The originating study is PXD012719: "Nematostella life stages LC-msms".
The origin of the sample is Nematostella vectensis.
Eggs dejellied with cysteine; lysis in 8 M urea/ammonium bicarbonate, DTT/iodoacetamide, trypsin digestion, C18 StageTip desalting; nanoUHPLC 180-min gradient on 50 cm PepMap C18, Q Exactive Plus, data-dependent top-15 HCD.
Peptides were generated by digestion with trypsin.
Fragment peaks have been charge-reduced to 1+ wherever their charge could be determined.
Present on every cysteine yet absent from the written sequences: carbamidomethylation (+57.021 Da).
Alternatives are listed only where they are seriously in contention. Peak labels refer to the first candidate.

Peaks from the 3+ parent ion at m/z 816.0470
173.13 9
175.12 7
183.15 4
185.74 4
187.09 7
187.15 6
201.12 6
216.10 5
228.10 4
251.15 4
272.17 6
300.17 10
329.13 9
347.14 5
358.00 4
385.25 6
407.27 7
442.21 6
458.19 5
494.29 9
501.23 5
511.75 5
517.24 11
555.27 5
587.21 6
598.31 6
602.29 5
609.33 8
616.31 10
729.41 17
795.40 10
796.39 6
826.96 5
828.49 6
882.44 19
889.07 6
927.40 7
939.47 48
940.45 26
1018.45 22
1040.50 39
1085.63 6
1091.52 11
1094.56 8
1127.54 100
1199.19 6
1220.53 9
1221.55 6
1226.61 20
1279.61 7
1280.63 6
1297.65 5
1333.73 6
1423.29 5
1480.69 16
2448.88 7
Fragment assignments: 407.27: y3, 494.29: y4, 609.33: y5, 795.40: y6, 882.44: y7, 939.47: y8, 1040.50: y9, 1127.54: y10, 1226.61: y11, 1297.65: y12, 347.14: b3, 517.24: b5, 616.31: b6, 1018.45: b10, 1220.53: b12, 511.75: y9-H2O++, 555.27: y10-H2O++, 1279.61: y12-H2O, 1280.63: y12-NH3, 329.13: b3-H2O, 442.21: b4-H2O, 598.31: b6-H2O, 173.13: internal VT-CO, 201.12: internal VT
Proposed peptides:
1) VSCLGVTEDGMAVSTGSWDSFLK (99%)
Mods: only the fixed ones
Bond coverage: 14 of 22
Source protein: Uncharacterized protein (NEMVEDRAFT_v1g105798, A7S5Z1)
Organism: Nematostella vectensis
Order not fixed by the main ion series: V1-C3, L4-G5, T7-G10, F21-K23